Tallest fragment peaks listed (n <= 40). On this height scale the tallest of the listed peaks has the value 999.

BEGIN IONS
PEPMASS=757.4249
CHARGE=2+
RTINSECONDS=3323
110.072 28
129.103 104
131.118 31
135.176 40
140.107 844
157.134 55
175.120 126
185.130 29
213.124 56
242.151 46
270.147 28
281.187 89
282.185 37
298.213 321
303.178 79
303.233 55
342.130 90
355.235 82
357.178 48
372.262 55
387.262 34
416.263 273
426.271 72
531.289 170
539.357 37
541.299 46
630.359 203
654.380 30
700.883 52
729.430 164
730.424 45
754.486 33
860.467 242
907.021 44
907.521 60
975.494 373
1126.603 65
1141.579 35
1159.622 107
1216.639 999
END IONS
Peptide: LK[Propionyl]GK[Propionyl]DMVVDIQR (probable, 90%)
Modifications: propionylation on K2 and propionylation on K4; Formula: C66H116N18O20S; Error: +1.2 ppm; Intensity explained: 67%; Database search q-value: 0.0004; Observed mass: 1512.835 Da; Residues the ladder does not order: none
Peak labels: 175.120 -> y(1) | 303.178 -> y(2) | 416.263 -> y(3) | 531.289 -> y(4) | 630.359 -> y(5) | 729.430 -> y(6) | 860.467 -> y(7) | 975.494 -> y(8) | 1159.622 -> y(9) | 1216.639 -> y(10) | 700.883 -> y(11)(2+) | 298.213 -> b(2) | 355.235 -> b(3) | 539.357 -> b(4) | 654.380 -> b(5) | 281.187 -> b(2)-NH3 | 242.151 -> int(K[Propionyl]G) | 357.178 -> int(GK[Propionyl]D) | 426.271 -> int(K[Propionyl]GK[Propionyl]) | 541.299 -> int(K[Propionyl]GK[Propionyl]D)

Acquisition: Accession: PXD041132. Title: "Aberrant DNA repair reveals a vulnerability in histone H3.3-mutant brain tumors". The analysed material came from Homo sapiens. Experimental condition: strain: U2OS; material: cells (histone gel bands from total extract). The sample was digested using trypsin. MS instrument: Q Exactive HF | fragmentation: HCD.